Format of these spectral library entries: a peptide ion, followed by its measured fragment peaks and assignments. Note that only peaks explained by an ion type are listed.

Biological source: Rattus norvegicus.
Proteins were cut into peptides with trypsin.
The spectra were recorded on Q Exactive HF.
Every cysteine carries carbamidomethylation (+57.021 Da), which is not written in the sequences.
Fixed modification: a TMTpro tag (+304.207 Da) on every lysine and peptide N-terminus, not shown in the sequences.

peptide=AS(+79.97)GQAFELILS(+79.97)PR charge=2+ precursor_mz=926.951
120.081[12] (immonium F)
175.119[17] (y1)
255.145[6] (y2-NH3)
272.171[100] (y2)
305.214[12] (tag ion)
341.193[7] (y3-H3PO4)
348.256[17] (a1)
376.251[18] (b1)
445.272[23] (b2-H3PO4)
454.276[18] (y4-H3PO4)
567.360[7] (y5-H3PO4)
630.352[11] (b4-H3PO4)
680.444[19] (y6-H3PO4)
701.389[9] (b5-H3PO4)
728.328[7] (b4)
799.366[6] (b5)
809.487[7] (y7-H3PO4)
848.456[8] (b6-H3PO4)
956.554[11] (y8-H3PO4)
977.499[22] (b7-H3PO4)
1027.592[16] (y9-H3PO4)
1075.475[6] (b7)
1090.583[26] (b8-H3PO4)
1188.558[6] (b8)
1203.666[19] (b9-H3PO4)
1212.672[27] (y11-H3PO4)
Match probability: 0.99

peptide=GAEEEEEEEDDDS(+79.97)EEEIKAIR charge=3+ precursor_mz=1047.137
175.119[57] (y1)
305.214[26] (tag ion)
359.240[22] (y3)
362.235[19] (b1)
433.272[32] (b2)
562.315[33] (b3)
691.356[43] (b4)
774.514[10] (y4-NH3)
791.542[24] (y4)
820.398[42] (b5)
904.624[28] (y5)
949.442[43] (b6)
1033.667[27] (y6)
1078.488[37] (b7)
1162.711[37] (y7)
1207.526[27] (b8)
1291.751[27] (y8)
1336.570[15] (b9)
1360.774[64] (y9-H3PO4)
1451.590[15] (b10)
1475.801[97] (y10-H3PO4)
1566.620[20] (b11)
1590.827[80] (y11-H3PO4)
1681.646[13] (b12)
1705.854[33] (y12-H3PO4)
1963.937[11] (y14-H3PO4)
3139.393[100] (prec)
Match probability: 0.99

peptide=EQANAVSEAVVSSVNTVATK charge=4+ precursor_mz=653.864
305.214[30] (tag ion)
451.320[100] (y1)
552.367[54] (y2)
562.314[32] (b2)
605.393[22] (y3-H2O)
623.403[81] (y3)
633.352[34] (b3)
747.396[32] (b4)
818.436[73] (b5)
823.523[18] (y5)
917.498[15] (b6)
1204.608[19] (b9)
Match probability: 0.99